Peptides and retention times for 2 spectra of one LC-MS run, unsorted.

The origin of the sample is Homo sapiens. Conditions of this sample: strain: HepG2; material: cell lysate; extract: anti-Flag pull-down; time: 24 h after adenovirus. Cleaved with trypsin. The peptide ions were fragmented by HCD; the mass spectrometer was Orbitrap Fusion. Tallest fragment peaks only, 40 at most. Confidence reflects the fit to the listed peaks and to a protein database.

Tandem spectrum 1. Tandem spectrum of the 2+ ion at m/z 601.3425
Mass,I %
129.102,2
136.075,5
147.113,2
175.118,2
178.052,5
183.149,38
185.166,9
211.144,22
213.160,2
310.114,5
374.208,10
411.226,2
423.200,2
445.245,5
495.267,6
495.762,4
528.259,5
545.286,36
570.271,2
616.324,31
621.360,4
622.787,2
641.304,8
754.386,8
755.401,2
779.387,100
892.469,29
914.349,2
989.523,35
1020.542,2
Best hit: VIPLYAPLC[Carbamidomethyl]R (firm)
Assignments: 136.075 (imm Y); 175.118 (y_1); 183.149 (internal IP-CO); 185.166 (a_2); 211.144 (internal IP); 213.160 (b_2); 374.208 (internal PLY); 445.245 (internal PLYA); 495.267 (y_8++); 528.259 (y_4-NH3); 545.286 (y_4); 616.324 (y_5); 779.387 (y_6); 892.469 (y_7); 989.523 (y_8)
Probable second peptide in the scan: GDHLFALLSSETHQEDPITYK, 4+, precursor 601.05. Ions: 147.113 (y_1); 310.114 (b_3); 411.226 (y_3); 423.200 (b_4); 621.360 (y_5); 641.304 (b_6); 754.386 (b_7)
Eluted at 91.4 min

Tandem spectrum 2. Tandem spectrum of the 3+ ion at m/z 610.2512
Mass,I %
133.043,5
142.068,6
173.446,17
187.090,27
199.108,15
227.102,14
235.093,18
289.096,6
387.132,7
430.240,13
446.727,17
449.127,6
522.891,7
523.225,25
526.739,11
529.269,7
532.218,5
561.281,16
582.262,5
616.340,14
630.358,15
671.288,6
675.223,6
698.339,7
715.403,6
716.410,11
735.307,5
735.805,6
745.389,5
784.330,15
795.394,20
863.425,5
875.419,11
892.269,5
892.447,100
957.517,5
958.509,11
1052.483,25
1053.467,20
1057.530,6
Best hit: MMPEC[Carbamidomethyl]QC[Carbamidomethyl]PPHMTGPR (firm)
Assignments: 133.043 (imm C(cam)); 199.108 (internal PE-CO); 227.102 (internal PE); 235.093 (a_2); 289.096 (internal C[Carbamidomethyl]Q); 387.132 (internal PEC[Carbamidomethyl]); 430.240 (y_4); 446.727 (y_8++); 449.127 (internal C[Carbamidomethyl]QC[Carbamidomethyl]); 522.891 (y_13+++); 526.739 (y_9++); 561.281 (y_5); 582.262 (y_10-NH3++); 675.223 (internal PEC[Carbamidomethyl]QC[Carbamidomethyl]); 698.339 (y_6); 735.307 (y_12++); 735.805 (y_12++ isotope); 795.394 (y_7); 875.419 (y_8-NH3); 892.447 (y_8); 1052.483 (y_9)
Eluted at 46.7 min